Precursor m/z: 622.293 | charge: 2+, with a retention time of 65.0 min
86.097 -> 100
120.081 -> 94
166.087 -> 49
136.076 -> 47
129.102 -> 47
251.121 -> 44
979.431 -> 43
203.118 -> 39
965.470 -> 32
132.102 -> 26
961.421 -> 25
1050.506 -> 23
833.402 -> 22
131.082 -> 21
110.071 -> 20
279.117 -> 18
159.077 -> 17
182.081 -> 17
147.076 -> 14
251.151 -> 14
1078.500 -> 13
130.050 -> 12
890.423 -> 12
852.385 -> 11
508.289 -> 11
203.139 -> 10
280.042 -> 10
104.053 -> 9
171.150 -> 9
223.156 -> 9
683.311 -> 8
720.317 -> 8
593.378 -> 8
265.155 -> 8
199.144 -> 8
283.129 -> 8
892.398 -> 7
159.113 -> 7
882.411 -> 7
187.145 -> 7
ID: FMIDRDNSVF (firm, 99%)
Modified residues: none
Bonds covered: 5 of 9
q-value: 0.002
Protein: mRNA-capping enzyme (RNGTT, O60942)
Position in protein: 311-320
Observed mass: 1242.571 Da
Residues the ladder does not order: F1-M2, D4-N7
Labelled peaks: 86.097 imm(L/I); 104.053 imm(M); 120.081 imm(F); 166.087 y1; 251.121 a2; 265.155 y2; 279.117 b2; 852.385 y7; 892.398 b7; 961.421 b8-H2O; 965.470 y8; 979.431 b8; 1050.506 a9; 1078.500 b9

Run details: Species in the dataset: Homo sapiens and Human immunodeficiency virus 1. Sample details: strain: CD4.221-C*12:02; material: B lymphoblastoid cells; treatment: HIV-1 NL4-3 PolV472A infection; genotype: virus Pol V472A mutant; time: 3 days post infection; extract: HLA class I peptides (W6/32 immunoprecipitation); fraction: even fraction pool. Measurement was carried out with no protease digestion. The instrument was Q Exactive HF.